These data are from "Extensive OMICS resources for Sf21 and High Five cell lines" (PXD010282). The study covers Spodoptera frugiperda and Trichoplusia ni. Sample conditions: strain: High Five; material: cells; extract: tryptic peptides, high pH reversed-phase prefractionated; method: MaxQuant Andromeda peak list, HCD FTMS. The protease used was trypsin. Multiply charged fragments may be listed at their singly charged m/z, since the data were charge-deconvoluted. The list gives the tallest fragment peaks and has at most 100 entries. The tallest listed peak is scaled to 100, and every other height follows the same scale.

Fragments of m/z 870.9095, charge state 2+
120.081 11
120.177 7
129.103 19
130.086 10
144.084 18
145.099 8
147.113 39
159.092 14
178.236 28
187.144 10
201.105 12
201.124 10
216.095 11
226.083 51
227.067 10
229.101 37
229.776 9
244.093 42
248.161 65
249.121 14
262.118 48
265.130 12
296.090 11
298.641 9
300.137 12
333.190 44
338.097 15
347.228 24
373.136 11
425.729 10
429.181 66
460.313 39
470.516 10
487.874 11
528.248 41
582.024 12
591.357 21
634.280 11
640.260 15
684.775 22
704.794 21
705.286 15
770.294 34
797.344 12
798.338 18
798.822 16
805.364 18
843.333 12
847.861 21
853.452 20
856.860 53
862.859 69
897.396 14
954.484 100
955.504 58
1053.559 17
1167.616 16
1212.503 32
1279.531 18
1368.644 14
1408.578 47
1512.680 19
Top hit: ENENSNVTFDMLVTK [99%]
Molecular formula: C73H117N19O28S | Calculated monoisotopic mass: 1739.8036 Da | Precursor error: +0.5 ppm | Share of listed intensity explained: 36% | Cleavages seen: 11 of 14 | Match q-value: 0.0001 | Organism: Trichoplusia ni | Measured neutral mass: 1739.804 Da
Matched peaks: 120.08 -> imm F; 129.10 -> y1-H2O; 130.09 -> y1-NH3; 147.11 -> y1; 216.10 -> a2; 226.08 -> b2-H2O; 227.07 -> b2-NH3; 244.09 -> b2; 248.16 -> y2; 347.23 -> y3; 373.14 -> b3; 460.31 -> y4; 591.36 -> y5; 770.29 -> b7-NH3; 853.45 -> y7; 954.48 -> y8; 1053.56 -> y9; 1167.62 -> y10